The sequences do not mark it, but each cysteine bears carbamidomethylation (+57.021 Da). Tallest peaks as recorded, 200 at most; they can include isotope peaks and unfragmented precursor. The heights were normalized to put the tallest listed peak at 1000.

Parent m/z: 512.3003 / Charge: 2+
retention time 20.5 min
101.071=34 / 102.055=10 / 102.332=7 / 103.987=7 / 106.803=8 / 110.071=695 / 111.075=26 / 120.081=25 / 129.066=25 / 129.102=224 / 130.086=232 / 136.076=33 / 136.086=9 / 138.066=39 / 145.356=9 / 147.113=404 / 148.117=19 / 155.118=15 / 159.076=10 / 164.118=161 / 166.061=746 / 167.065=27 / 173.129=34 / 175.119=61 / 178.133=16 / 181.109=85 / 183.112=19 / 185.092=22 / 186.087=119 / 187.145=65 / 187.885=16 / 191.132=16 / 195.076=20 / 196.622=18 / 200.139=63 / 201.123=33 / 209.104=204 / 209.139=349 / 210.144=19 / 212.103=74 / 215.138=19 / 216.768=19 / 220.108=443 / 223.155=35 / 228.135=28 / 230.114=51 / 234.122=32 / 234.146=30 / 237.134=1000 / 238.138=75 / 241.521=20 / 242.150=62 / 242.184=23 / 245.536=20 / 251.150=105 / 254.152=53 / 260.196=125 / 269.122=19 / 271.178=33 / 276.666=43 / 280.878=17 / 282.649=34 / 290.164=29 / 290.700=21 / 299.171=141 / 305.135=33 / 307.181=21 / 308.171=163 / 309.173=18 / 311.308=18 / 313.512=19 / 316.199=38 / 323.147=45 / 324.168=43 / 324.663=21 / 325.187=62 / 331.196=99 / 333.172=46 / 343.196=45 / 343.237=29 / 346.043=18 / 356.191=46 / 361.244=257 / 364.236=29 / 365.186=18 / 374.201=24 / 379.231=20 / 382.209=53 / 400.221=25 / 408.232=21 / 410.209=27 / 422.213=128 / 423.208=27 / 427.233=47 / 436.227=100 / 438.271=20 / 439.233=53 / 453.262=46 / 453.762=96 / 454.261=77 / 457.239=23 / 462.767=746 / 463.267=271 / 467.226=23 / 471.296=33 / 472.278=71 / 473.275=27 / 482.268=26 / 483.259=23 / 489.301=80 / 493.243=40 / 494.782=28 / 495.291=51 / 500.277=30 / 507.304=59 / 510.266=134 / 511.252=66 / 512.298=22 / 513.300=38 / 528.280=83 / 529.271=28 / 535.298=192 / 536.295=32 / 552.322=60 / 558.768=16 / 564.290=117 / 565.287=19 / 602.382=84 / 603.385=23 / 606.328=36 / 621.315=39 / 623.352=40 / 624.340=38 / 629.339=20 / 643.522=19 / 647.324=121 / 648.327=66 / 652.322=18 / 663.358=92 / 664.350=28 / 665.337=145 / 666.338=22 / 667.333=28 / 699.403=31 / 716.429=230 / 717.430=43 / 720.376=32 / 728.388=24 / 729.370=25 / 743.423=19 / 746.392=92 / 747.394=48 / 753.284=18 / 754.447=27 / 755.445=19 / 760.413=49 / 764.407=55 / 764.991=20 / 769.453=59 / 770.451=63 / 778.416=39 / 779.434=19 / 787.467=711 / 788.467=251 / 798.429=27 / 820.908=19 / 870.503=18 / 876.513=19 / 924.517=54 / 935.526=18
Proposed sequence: VHANLQTIK
ID confidence: 0.99
Elemental formula: C45H78N14O13; Theoretical neutral mass: 1022.5873 Da; Mass error: -1.2 ppm; Backbone bonds with an ion: 8 of 8; Neutral mass: 1022.586 Da
Matched peaks: 237.134: b2+ | 462.767: y8++ | 787.467: y7+ | 110.071: Imm-H | 147.113: y1+ | 209.139: a2+ | 463.267: y8++ isotope | 361.244: y3+ | 788.467: y7+ isotope | 130.086: y1-NH3+ | 716.429: y6+ | 129.102: y1-H2O+ | 209.104: int HA | 535.298: b5+ | 308.171: b3+ | 299.171: int ANL | 422.213: b4+ | 260.196: y2+ | 186.087: int AN | 436.227: int HANL | 453.762: y8-H2O++ | 746.392: b7-H2O+ | 663.358: b6+ | 181.109: int HA-CO | 602.382: y5+ | 489.301: y4+ | 454.261: y8-H2O++ isotope | 238.138: b2+ isotope | 212.103: int QT-H2O | 472.278: y4-NH3+ | 187.145: int TI-CO | 200.139: int NL-CO | 325.187: int LQT-H2O | 242.150: int LQ | 769.453: y7-H2O+ | 507.304: a5+ | 764.407: b7+ | 924.517: y8+ | 230.114: int QT | 747.394: b7-H2O+ isotope | 427.233: int ANLQ | 356.191: int NLQ | 343.196: int LQT | 323.147: int HAN | 717.430: y6+ isotope | 101.071: Imm-Q | 471.296: y4-H2O+ | 699.403: y6-NH3+ | 290.164: b3-H2O+ | 343.237: y3-H2O+ | 228.135: int NL | 111.075: Imm-H isotope | 457.239: int NLQT | 242.184: y2-H2O+ | 603.385: y5+ isotope | 512.298: prec++ | 215.138: int TI | 210.144: a2+ isotope | 148.117: y1+ isotope | 309.173: b3+ isotope

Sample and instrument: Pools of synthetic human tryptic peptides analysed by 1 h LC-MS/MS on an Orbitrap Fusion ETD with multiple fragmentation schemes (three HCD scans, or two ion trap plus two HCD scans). Conditions of this sample: run type: standard. Fragmentation used: HCD. Material: synthetic peptides.